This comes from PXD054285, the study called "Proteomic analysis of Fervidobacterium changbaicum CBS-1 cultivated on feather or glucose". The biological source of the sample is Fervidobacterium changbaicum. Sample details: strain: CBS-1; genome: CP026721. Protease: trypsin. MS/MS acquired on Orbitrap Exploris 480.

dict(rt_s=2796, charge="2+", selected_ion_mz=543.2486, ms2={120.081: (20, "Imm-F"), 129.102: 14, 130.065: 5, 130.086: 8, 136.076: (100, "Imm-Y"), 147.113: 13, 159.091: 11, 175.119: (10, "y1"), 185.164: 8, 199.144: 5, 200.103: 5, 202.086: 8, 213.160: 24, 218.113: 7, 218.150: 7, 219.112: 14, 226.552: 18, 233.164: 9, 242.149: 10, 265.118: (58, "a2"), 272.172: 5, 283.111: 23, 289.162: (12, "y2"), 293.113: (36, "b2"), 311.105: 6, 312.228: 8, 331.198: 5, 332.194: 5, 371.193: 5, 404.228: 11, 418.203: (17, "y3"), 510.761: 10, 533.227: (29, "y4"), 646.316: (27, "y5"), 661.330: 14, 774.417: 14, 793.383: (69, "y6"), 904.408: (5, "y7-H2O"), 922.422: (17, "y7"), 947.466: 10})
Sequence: YEFIDENR
Confidence: almost certain
Alternatives: none
Modifications: none
Chemical formula: C48H68N12O17
Mass error: +0.1 ppm
Explained intensity: 59%
Cleavages seen: 7 of 7
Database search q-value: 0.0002
From protein: S9 family peptidase (CBS1_05300, A0ABX5QRZ7)
Organism: Fervidobacterium changbaicum
Precursor neutral mass: 1084.483 Da